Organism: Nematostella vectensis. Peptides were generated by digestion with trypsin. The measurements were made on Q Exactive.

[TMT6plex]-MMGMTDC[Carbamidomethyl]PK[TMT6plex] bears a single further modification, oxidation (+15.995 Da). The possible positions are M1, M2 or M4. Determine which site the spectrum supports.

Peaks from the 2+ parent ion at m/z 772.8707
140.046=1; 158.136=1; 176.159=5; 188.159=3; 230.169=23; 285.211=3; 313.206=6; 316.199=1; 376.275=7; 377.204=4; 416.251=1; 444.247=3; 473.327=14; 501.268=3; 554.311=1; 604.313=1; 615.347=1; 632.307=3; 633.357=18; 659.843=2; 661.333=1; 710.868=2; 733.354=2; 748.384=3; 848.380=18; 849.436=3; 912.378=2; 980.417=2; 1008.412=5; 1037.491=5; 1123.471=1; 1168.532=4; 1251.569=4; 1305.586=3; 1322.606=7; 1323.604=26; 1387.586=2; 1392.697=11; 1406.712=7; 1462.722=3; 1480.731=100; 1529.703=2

The ion evidence from b1 at 377.204 and y8 at 1168.532 matches a modified M1 and not a modification on M2. Modification at M1 explains b1 at 377.204, y7 at 1037.491 and y8 at 1168.532; modification at M4 does not. It sits on M1: [TMT6plex]-M[Oxidation]MGMTDC[Carbamidomethyl]PK[TMT6plex].

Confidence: near certain, 99%
Ions assigned:
  230.169 cleaved tag
  376.275 y1
  377.204 b1
  444.247 b2-CH4SO
  473.327 y2
  501.268 b3-CH4SO
  615.347 y3-H2O
  632.307 b4-CH4SO
  633.357 y3
  733.354 b5-CH4SO
  748.384 y4
  848.380 b6-CH4SO
  849.436 y5
  912.378 b6
  1008.412 b7-CH4SO
  1037.491 y7
  1168.532 y8